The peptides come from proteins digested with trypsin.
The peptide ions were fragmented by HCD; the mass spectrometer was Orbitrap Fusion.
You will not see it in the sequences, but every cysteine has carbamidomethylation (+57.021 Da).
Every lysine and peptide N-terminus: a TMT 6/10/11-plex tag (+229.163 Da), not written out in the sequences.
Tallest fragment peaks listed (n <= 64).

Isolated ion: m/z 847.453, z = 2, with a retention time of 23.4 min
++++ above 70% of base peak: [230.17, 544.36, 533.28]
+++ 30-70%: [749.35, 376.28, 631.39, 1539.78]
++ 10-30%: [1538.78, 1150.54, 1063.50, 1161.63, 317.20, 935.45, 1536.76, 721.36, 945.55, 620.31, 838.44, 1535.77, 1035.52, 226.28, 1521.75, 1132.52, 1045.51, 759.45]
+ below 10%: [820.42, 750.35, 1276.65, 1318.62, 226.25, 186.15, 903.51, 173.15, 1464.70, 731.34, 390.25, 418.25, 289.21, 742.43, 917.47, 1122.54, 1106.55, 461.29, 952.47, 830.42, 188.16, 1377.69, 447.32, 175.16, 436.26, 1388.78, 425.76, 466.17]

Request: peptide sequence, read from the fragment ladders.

Precursor m/z = 847.453, charge = 2+, neutral mass = 1692.891 Da.

The y ladder begins at 19.018 (water plus a proton) and is read from the C-terminus:
y1 376.28: +357.26 = K(+229.16)
y2 447.32: +71.04 = A
y3 544.36: +97.04 = P
y4 631.39: +87.03 = S
y5 759.45: +128.06 = Q
y7 945.55: +186.10 = tentatively S + V, order unknown
y9 1161.63: +216.08 = tentatively D + T, or E + S, order unknown
y10 1276.65: +115.02 = D
y11 1377.69: +101.04 = T
From the final y ion to the whole peptide (MH+): 316.21 = S with the terminal +229.16

The b series is read from the N-terminus and starts from a proton (1.007):
b1 317.20: +316.19 = S with the terminal +229.16
b2 418.25: +101.05 = T
b3 533.28: +115.03 = D
b4 620.31: +87.03 = S
b5 749.35: +129.04 = E
b7 935.45: +186.10 = tentatively S + V, order unknown
b8 1063.50: +128.05 = Q
b9 1150.54: +87.04 = S
b11 1318.62: +168.08 = tentatively A + P, order unknown
Gap from the last b ion to MH+ - H2O: 357.27 = K(+229.16)

From these steps alone: STDSE(186.10 Da)QSPAK.

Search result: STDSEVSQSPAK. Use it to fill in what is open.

The gap of 186.10 is VS, calculated 186.100.
Total: 1692.894 Da calculated, 1692.891 Da from the precursor.

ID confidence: secure
Assignments:
whole tag	230.17
a1	289.21
b1	317.20
y1	376.28
a2	390.25
b2	418.25
y2	447.32
b3	533.28
y3	544.36
b4	620.31
y4	631.39
b5-H2O	731.34
y5-NH3	742.43
b5	749.35
y5	759.45
parent-H2O^2	838.44
b7	935.45
y7	945.55
a8	1035.52
b8	1063.50
a9	1122.54
b9-H2O	1132.52
b9	1150.54
y9	1161.63
y10	1276.65
b11	1318.62
y11	1377.69